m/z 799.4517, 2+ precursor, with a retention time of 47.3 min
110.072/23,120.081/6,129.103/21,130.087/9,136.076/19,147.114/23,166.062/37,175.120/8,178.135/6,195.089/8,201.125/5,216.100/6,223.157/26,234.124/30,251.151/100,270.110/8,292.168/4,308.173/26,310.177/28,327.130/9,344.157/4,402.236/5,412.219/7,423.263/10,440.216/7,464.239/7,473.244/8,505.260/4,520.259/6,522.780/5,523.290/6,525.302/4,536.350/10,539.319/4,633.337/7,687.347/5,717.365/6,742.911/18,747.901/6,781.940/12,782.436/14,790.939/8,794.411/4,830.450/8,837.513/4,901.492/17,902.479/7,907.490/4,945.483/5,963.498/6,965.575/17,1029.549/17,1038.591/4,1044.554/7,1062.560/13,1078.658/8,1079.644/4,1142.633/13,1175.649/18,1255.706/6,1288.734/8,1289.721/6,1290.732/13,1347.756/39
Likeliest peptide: LHGPDIGATTVLLYK (99%)
Molecular formula: C74H120N18O21; Precursor error: +0.8 ppm; Matched intensity: 64%; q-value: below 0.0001; Precursor neutral mass: 1596.889 Da
Labelled peaks: 110.072 [immonium H], 129.103 [y1-H2O], 130.087 [y1-NH3], 136.076 [immonium Y], 147.114 [y1], 195.089 [int HG], 201.125 [int TV], 223.157 [a2], 251.151 [b2], 270.110 [int GPD], 292.168 [y2-H2O], 308.173 [b3], 310.177 [y2], 423.263 [y3], 473.244 [b10-H2O²⁺], 520.259 [b5], 522.780 [b11-H2O²⁺], 536.350 [y4], 633.337 [b6], 742.911 [y14²⁺], 790.939 [parent-NH3²⁺], 837.513 [y7], 945.483 [b10-H2O], 963.498 [b10], 965.575 [y9], 1044.554 [b11-H2O], 1062.560 [b11], 1078.658 [y10], 1175.649 [b12], 1288.734 [b13], 1290.732 [y12], 1347.756 [y13]

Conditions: Peptides were generated by digestion with trypsin. Tandem mass spectra were obtained by HCD.